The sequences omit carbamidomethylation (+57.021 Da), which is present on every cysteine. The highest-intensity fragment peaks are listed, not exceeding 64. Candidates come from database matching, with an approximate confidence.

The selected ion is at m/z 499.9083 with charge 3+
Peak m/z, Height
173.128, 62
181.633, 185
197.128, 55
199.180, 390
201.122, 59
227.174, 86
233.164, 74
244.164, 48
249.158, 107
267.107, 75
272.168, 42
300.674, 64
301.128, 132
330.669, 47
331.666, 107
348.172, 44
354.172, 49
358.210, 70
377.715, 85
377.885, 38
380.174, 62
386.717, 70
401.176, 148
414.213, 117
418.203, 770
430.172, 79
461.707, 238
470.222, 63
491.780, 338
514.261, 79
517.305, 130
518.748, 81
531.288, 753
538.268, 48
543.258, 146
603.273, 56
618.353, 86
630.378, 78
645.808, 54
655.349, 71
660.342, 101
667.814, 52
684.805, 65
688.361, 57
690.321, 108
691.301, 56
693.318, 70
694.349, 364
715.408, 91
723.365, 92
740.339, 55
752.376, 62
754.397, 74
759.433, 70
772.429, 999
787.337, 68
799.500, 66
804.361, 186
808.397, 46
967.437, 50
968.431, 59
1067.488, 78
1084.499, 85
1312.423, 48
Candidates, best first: {"LYHEFNYIRDQ": "very high"}
Mods: none
Formula: C69H96N18O20
Precursor error: -1.2 ppm
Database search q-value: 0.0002
From protein: V-type proton ATPase subunit d (VMA6, P32366)
Residues: 76-86
Stretches of unproven order: L1-H3, R9-Q11
Explained peaks:
y3 418.203
y4 531.288
y5 694.349
y6 808.397
y8 1084.499
b3 414.213
b4 543.258
b5 690.321
b6 804.361
b7 967.437
y3-NH3 401.176
y4-NH3 514.261
y8-NH3 1067.488
b6-NH3 787.337
b10-NH3²⁺ 667.814
a2 249.158
int YHE 430.172
int FNYI 538.268

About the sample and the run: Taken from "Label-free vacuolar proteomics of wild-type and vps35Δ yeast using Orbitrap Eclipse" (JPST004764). Material from Saccharomyces cerevisiae was analysed. Sample details: strain: BY4741; material: isolated vacuoles; genotype: wild type; time: stationary phase. Enzyme used for proteolysis: trypsin. Instrument used: Orbitrap Eclipse. Fragmentation used: HCD.